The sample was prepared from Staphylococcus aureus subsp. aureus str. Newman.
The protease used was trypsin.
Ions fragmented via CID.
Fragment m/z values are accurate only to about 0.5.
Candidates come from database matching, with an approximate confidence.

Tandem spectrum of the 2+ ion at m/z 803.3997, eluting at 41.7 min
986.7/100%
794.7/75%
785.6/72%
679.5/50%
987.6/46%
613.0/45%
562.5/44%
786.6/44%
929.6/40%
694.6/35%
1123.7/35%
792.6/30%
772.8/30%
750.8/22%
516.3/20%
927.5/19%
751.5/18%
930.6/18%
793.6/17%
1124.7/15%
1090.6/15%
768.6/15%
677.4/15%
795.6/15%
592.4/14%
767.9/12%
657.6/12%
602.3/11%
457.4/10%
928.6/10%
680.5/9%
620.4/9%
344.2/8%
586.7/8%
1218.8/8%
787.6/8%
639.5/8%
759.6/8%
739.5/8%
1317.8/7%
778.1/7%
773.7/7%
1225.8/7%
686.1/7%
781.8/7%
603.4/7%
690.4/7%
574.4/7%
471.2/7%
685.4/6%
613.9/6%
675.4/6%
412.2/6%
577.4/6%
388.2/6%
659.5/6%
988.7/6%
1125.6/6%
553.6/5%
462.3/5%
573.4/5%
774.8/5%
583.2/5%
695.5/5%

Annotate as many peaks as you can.
388.2 -> y3 +VNR | 516.3 -> y4 +Q | 679.5 -> y5 +Y | 792.6 -> y6 +L | 929.6 -> y7 +H | 986.7 -> y8 +G | 1123.7 -> y9 +H | 562.5 -> y9^2 | 613.0 -> y10^2 +T | 694.6 -> y11^2 +Y | 767.9 -> y12^2 +F | 620.4 -> b5 | 677.4 -> b6 +G | 927.5 -> b8 +HL | 1090.6 -> b9 +Y | 1218.8 -> b10 +Q | 1317.8 -> b11 +V | 602.3 -> b5-H2O | 592.4 -> a5 | 794.7 -> prec-H2O^2 | 680.5 -> y5 isotope | 793.6 -> y6 isotope | 928.6 -> b8 isotope | 930.6 -> y7 isotope | 987.6 -> y8 isotope | 1124.7 -> y9 isotope

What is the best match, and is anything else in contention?
1. AFYTHGHLYQVNR, probability 0.99

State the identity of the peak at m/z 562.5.
The peak at m/z 562.5 comes from y9^2, that is, the last 9 residues (HGHLYQVNR), charge 2+.